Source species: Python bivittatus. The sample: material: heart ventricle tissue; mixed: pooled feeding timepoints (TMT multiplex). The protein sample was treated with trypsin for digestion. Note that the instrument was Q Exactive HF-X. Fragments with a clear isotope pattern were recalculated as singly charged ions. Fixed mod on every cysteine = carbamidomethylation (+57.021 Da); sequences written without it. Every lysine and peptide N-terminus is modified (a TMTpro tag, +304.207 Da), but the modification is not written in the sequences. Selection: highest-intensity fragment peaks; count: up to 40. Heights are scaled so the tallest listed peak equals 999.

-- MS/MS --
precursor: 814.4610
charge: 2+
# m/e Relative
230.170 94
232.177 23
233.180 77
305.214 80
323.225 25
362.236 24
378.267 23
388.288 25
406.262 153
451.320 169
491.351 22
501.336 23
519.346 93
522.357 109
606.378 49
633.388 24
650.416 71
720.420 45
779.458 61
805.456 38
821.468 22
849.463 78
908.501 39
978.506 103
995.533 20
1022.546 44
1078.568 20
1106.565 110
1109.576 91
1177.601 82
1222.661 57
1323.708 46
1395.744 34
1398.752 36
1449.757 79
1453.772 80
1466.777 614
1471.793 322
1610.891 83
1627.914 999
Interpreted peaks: 451.320 (y1 +K) | 522.357 (y2 +A) | 650.416 (y3 +Q) | 779.458 (y4 +E) | 908.501 (y5 +E) | 1022.546 (y6 +N) | 1109.576 (y7 +S) | 1222.661 (y8 +I) | 406.262 (b1 +T) | 519.346 (b2 +I) | 606.378 (b3 +S) | 720.420 (b4 +N) | 849.463 (b5 +E) | 978.506 (b6 +E) | 1106.565 (b7 +Q) | 1177.601 (b8 +A) | 633.388 (y3-17) | 501.336 (b2-18) | 378.267 (a1) | 491.351 (a2) | 821.468 (a5) | 1078.568 (a7) | 805.456 (p-18^2) | 1627.914 (p) | 305.214 (whole tag)
Top hit: TISNEEQAK
Assignment confidence: almost certain
Error: +0.0 ppm
Cleavages seen: 8 of 8
Neutral mass: 1626.907 Da